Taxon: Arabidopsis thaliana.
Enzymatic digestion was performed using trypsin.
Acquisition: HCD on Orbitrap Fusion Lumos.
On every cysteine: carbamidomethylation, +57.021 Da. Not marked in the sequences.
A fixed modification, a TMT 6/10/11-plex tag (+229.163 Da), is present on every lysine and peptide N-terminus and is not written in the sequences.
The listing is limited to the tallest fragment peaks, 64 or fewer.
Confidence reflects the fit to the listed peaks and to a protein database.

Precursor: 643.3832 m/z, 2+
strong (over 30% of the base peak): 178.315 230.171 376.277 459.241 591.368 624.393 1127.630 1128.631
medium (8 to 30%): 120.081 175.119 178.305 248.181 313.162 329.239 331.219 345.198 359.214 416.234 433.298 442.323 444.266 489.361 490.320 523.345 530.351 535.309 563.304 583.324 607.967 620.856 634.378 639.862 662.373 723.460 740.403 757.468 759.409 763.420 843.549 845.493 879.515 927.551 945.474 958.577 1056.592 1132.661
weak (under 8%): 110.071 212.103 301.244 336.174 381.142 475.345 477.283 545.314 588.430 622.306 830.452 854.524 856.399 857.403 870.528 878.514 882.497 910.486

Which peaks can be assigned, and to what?
120.081 F immonium, 230.171 cleaved tag, 331.219 a1+, 359.214 b1+, 376.277 y1+, 416.234 b2+, 523.345 y2+, 535.309 a3+, 563.304 b3+, 624.393 y3+, 634.378 precursor-H2O++, 662.373 b4+, 723.460 y4+, 763.420 b5+, 870.528 y5+, 882.497 a6+, 910.486 b6+, 927.551 y6+

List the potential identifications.
EGFVTFK
Confidence: 0.99

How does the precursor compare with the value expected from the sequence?
m/z calculated: 643.3815. Resulting error: +2.7 ppm.

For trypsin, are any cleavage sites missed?
There are none.

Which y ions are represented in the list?
y1, y2, y3, y4, y5 and y6.